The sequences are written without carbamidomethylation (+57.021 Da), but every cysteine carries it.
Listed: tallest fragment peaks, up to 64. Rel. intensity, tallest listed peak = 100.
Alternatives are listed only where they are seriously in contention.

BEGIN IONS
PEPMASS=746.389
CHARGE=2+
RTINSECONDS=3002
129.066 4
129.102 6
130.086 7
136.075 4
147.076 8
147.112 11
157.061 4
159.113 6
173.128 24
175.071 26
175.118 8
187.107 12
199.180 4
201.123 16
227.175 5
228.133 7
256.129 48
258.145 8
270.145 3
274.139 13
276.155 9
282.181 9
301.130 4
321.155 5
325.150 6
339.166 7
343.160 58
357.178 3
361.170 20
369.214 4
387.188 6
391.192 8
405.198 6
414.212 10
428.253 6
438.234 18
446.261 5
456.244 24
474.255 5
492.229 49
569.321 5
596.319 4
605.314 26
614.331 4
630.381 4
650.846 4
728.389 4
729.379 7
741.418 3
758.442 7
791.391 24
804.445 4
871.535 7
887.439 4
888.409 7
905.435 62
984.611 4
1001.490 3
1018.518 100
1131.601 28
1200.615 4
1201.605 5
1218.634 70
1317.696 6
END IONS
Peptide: SSVSIINWLSEEK - confident
Mods: none
Formula: C66H106N16O23
Bonds covered: 11 of 12
From protein: Phosphatidic acid phosphatase type 2/haloperoxidase domain-containing protein (NEZAVI_LOCUS1604, A0A9P0H2P7)
Residues: 192-204
Protein's organism: Nezara viridula
Observed mass: 1490.763 Da
Order not fixed by the main ion series: none
Peak identities:
ion	m/z
y8	1018.518
y10	1218.634
y7	905.435
b4-H2O	343.160
y4	492.229
b3-H2O	256.129
y9	1131.601
y5	605.314
b2	175.071
SI-CO internal	173.128
y6	791.391
b5-H2O	456.244
b4	361.170
SI internal	201.123
b3	274.139
SV internal	187.107
y1	147.112
INW internal	414.212
y2	276.155
a2	147.076
y2-H2O	258.145
y7-NH3	888.409
y1-NH3	130.086
IN internal	228.133
SIIN internal	428.253
y11	1317.696
SV-CO internal	159.113
y3	405.198
y1-H2O	129.102
y3-H2O	387.188
a5	446.261
b5	474.255
y10-NH3	1201.605
II internal	227.175
b2-H2O	157.061
NW internal	301.130
y10-H2O	1200.615
II-CO internal	199.180
y11-NH3^2	650.846
y8-NH3	1001.490

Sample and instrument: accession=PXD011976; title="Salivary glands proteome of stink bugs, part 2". Sample species: Nezara viridula. For digestion, trypsin was used. MS instrument: Q Exactive Plus.